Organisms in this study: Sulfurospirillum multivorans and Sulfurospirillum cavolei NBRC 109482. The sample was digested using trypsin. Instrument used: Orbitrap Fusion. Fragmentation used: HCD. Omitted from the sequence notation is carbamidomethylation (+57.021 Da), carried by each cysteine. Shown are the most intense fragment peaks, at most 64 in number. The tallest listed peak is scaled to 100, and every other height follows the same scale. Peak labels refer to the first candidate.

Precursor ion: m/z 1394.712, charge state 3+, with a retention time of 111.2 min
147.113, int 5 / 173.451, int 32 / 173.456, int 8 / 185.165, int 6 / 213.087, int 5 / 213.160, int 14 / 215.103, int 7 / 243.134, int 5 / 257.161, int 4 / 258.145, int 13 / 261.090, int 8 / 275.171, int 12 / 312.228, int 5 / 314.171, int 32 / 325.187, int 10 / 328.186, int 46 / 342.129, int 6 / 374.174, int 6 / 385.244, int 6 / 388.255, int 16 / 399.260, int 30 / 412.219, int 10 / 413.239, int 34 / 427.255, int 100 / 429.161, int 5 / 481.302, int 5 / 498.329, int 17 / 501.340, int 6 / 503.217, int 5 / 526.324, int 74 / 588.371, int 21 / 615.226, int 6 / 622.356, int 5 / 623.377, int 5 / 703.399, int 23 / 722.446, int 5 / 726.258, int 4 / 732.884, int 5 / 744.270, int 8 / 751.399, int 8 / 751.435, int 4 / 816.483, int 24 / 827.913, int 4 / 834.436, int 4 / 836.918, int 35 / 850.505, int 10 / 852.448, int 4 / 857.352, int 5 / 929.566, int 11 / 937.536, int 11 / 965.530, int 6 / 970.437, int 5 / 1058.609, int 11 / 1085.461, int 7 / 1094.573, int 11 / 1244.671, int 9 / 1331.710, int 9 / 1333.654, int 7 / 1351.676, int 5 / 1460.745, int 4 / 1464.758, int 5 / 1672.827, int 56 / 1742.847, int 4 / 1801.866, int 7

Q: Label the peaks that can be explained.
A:
ion	m/z
y1	147.113
a2	185.165
int(PD)	213.087
b2	213.160
int(VD)	215.103
int(LE)	243.134
y2-H2O	257.161
y2-NH3	258.145
int(ME)	261.090
y2	275.171
int(VDV)	314.171
int(PVQ)	325.187
b3	328.186
int(EPD)	342.129
int(LME)	374.174
y3	388.255
a4	399.260
int(PVQS)	412.219
int(VDVV)	413.239
b4	427.255
int(PDES)	429.161
a5	498.329
y4	501.340
int(MELE)	503.217
b5	526.324
y5	588.371
int(PDESGE)	615.226
int(PVQSPL)	622.356
b6	623.377
y6	703.399
b7	722.446
y7	816.483
y15-H2O^2	827.913
y15^2	836.918
b8	850.505
y8	929.566
b9	937.536
y9	1058.609
y11	1244.671
y12	1331.710
y13	1460.745
y15	1672.827
y16	1801.866

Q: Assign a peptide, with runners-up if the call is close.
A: IVDVVPVQSPLETLETSSLMELEPDESGEEILDSLLQK, high

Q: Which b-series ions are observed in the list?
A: b2, b3, b4, b5, b6, b7, b8 and b9.

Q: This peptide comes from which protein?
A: ATP synthase gamma chain (atpG, A0AA86DZ01, Sulfurospirillum multivorans), residues 191 to 228.

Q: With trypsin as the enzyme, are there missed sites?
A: No missed cleavages.

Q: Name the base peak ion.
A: Identity of m/z 427.255: b4 - the first 4 residues (IVDV), charge 1+.